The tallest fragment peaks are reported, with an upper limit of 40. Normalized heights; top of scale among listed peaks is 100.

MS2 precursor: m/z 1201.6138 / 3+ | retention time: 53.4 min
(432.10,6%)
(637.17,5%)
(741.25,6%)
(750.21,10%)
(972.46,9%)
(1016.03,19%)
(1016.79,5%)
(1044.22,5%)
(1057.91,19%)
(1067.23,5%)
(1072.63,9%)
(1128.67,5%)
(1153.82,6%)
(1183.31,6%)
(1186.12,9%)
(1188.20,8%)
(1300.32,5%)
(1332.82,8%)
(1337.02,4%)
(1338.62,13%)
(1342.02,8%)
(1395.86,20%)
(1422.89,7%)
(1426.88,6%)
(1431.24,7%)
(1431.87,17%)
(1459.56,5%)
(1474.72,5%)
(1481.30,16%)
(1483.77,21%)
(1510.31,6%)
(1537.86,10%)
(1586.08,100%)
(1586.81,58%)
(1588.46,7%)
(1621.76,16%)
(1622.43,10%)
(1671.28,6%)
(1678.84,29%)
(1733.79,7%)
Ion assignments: 637.17 is y6 | 750.21 is y7 +I | 1395.86 is y13 | 972.46 is y17²⁺ | 1016.03 is y18²⁺ +S | 1072.63 is y19²⁺ +L | 1186.12 is y21²⁺ +NI | 1338.62 is y24²⁺ +MSS | 1431.87 is y26²⁺ +AD | 1481.30 is y27²⁺ +V | 1537.86 is y28²⁺ +I | 1586.08 is y29²⁺ +P | 1057.91 is y29³⁺ | 1621.76 is y30²⁺ +A | 1678.84 is y31²⁺ +N | 741.25 is b7 | 1459.56 is b14 | 1342.02 is b24²⁺ | 1483.77 is b27²⁺ +GLI | 1422.89 is y26-H2O²⁺ | 1128.67 is b11-NH3 | 1474.72 is b27-H2O²⁺
Ranked matches:
1. FVNAPIVADMSSNILSNRYDVNDFGLIYAGAQK, probability 0.99
Modified residues: none
Formula: C161H248N42O50S
Theoretical neutral mass: 3601.7875 Da
Share of listed intensity explained: 69%
Cleavages seen: 15 of 32
Protein match: Phosphoserine aminotransferase (serC, A0A2T5IN74)
Protein positions: 163-195
Taxon: Trichococcus patagoniensis
Neutral mass: 3601.820 Da
Residues whose order the peaks leave open: F1-V2, A8-D9, M10-S12, N13-I14, N17-D20, V21-F24, G25-L26, Y28-K33

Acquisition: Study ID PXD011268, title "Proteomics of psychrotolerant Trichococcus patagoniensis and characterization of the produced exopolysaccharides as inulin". Organism of origin: Trichococcus patagoniensis. Recorded for this sample: strain: DSM 18806T; material: cells; treatment: growth at 30 °C; extract: French press lysate, in-gel tryptic digest; fraction: gel slice b. Digest: trypsin. Mass spectrometer LTQ Orbitrap, fragmentation CID. Fragments were measured at unit resolution, so match them within 0.5 m/z.